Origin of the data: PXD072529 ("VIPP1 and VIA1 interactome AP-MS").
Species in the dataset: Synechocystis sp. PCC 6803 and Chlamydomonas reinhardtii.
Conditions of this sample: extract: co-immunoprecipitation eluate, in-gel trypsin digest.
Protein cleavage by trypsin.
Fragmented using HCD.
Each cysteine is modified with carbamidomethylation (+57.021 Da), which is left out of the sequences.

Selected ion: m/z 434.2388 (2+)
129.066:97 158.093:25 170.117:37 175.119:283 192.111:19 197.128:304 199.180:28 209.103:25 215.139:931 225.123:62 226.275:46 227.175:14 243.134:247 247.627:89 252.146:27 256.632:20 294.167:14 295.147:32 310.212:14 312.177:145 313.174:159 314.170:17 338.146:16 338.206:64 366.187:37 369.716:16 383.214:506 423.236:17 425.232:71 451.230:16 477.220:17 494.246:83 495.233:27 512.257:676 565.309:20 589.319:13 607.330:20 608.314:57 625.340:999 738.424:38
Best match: EILEAHR (prob. 0.99)
Modifications: none; Elemental formula: C37H62N12O12; Calculated mass: 866.4610 Da; Share of listed intensity explained: 89%; Taxon: Chlamydomonas reinhardtii; Order not fixed by the main ion series: none
Fragment ions:
158.093 → y1-NH3
175.119 → y1
199.180 → internal-IL-CO
209.103 → internal-AH
215.139 → a2
225.123 → b2-H2O
227.175 → internal-IL
243.134 → b2
247.627 → y4-H2O^2
256.632 → y4^2
294.167 → y2-H2O
295.147 → y2-NH3
312.177 → y2
313.174 → y5^2
314.170 → internal-LEA
338.146 → internal-EAH
338.206 → b3-H2O
366.187 → y3-NH3
369.716 → y6^2
383.214 → y3
425.232 → precursor-H2O^2
451.230 → internal-LEAH
494.246 → y4-H2O
495.233 → y4-NH3
512.257 → y4
607.330 → y5-H2O
608.314 → y5-NH3
625.340 → y5
738.424 → y6